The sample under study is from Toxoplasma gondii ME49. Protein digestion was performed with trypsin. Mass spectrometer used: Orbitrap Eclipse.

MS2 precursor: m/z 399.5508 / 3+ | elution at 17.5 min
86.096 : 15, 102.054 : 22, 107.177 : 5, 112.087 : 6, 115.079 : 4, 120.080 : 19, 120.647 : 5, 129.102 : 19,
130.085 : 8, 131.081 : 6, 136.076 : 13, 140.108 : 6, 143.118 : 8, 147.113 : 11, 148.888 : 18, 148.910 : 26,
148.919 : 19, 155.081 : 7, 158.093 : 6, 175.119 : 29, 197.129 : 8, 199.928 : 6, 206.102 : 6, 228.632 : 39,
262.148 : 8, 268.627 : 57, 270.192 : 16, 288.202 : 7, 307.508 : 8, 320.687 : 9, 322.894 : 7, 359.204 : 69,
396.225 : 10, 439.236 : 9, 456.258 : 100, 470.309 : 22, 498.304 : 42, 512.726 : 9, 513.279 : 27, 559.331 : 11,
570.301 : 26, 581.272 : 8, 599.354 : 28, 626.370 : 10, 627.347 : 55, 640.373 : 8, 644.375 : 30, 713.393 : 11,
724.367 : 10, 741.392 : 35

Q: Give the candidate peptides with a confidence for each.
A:
#1 RLEVENPPSR 99%

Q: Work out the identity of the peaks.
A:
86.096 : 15 imm(L/I), 102.054 : 22 imm(E), 107.177 : 5 unassigned, 112.087 : 6 imm(R-NH3), 115.079 : 4 unassigned, 120.080 : 19 unassigned, 120.647 : 5 unassigned, 129.102 : 19 unassigned,
130.085 : 8 unassigned, 131.081 : 6 unassigned, 136.076 : 13 unassigned, 140.108 : 6 unassigned, 143.118 : 8 unassigned, 147.113 : 11 unassigned, 148.888 : 18 unassigned, 148.910 : 26 unassigned,
148.919 : 19 unassigned, 155.081 : 7 unassigned, 158.093 : 6 y1-NH3, 175.119 : 29 y1, 197.129 : 8 unassigned, 199.928 : 6 unassigned, 206.102 : 6 unassigned, 228.632 : 39 y4^2,
262.148 : 8 y2, 268.627 : 57 unassigned, 270.192 : 16 b2, 288.202 : 7 unassigned, 307.508 : 8 unassigned, 320.687 : 9 unassigned, 322.894 : 7 unassigned, 359.204 : 69 y3,
396.225 : 10 unassigned, 439.236 : 9 y4-NH3, 456.258 : 100 y4, 470.309 : 22 a4, 498.304 : 42 b4, 512.726 : 9 unassigned, 513.279 : 27 unassigned, 559.331 : 11 unassigned,
570.301 : 26 y5, 581.272 : 8 unassigned, 599.354 : 28 a5, 626.370 : 10 unassigned, 627.347 : 55 b5, 640.373 : 8 unassigned, 644.375 : 30 unassigned, 713.393 : 11 a6,
724.367 : 10 b6-NH3, 741.392 : 35 b6

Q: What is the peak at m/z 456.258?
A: m/z 456.258 is labelled y4, which refers to the last 4 residues (PPSR), charge 1+.

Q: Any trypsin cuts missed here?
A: Total missed: 1 (after R1).

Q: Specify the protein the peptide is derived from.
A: Transmembrane protein (TGME49_222300, S8GU09), residues 527 to 536.